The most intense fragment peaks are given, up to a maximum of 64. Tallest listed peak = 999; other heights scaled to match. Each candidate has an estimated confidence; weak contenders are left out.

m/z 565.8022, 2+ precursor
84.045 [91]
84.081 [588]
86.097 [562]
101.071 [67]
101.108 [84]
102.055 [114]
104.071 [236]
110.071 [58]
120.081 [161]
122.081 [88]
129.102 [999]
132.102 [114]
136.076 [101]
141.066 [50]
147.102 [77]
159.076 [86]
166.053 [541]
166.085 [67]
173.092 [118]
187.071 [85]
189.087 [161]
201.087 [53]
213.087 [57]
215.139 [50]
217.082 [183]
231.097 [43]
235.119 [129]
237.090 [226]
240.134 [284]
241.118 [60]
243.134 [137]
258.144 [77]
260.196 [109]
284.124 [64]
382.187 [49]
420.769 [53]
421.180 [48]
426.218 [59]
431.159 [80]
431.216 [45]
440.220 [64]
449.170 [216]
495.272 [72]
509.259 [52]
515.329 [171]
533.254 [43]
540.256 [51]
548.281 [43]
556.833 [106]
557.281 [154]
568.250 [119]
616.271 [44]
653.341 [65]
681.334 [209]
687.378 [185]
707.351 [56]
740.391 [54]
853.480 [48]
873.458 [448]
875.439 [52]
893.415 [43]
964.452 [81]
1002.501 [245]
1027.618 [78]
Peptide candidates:
- KEWGDGIRGL (0.99)
Modified residues: none | Explained intensity: 35% | Neutral mass: 1129.590 Da
Annotation: imm(E-H2O) 84.045; imm(K-NH3) 84.081; imm(L/I) 86.097; a1 101.108; imm(E) 102.055; y1 132.102; b2-H2O 240.134; b2-NH3 241.118; b2 258.144; b3-H2O 426.218; y5 515.329; b5 616.271; y7 687.378; y8 873.458; y9 1002.501
Probable second peptide in the scan: GEPHFLPDAM[Oxidation] (2+, m/z 565.25): y1 166.053; b2 187.071; y2 237.090; b3 284.124; b4 421.180; y4 449.170; b5 568.250; b6 681.334; b8 893.415; b9 964.452

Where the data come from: organism=Homo sapiens. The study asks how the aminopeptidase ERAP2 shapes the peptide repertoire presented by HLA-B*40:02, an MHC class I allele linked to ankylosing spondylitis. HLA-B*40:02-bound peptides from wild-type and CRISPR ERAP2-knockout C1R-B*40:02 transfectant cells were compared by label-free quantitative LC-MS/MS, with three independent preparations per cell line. Recorded for this sample: strain: HMy2.C1R transfected with HLA-B*40:02; material: B lymphoblastoid cells; extract: HLA class I-bound peptides (W6/32 immunoaffinity, acid elution). These peptides were analyzed without prior protease digestion. The instrument in this experiment was Q Exactive; ions were fragmented by HCD.